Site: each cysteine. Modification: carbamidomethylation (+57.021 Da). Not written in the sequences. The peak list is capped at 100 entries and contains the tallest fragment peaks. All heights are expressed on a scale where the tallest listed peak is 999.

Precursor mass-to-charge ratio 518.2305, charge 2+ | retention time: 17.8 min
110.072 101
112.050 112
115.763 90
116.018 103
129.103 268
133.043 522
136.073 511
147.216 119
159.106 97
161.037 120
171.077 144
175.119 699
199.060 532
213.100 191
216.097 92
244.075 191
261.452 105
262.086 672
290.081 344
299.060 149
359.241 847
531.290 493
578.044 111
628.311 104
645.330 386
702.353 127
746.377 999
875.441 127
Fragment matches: y1 (175.119), y3 (359.241), y5 (531.290), y6 (645.330), y7 (746.377), b2 (290.081), y6-NH3 (628.311), a1 (133.043), a2 (262.086), int TN (216.097)
Candidate sequences:
1) CETNGDAIR	confident, 99%
Chemical formula: C39H66N14O17S
Monoisotopic mass: 1034.4451 Da
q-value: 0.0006
Protein: Malonyl CoA-acyl carrier protein transacylase (fabD, Q8X8I7)
Residues: 236-244
Taxon: Escherichia coli
Order not shown by the fragments: C1-E2, G5-D6, A7-I8

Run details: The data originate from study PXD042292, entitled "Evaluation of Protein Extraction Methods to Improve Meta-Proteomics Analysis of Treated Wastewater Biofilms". Protein digestion was performed with trypsin. Spectra from Q Exactive HF.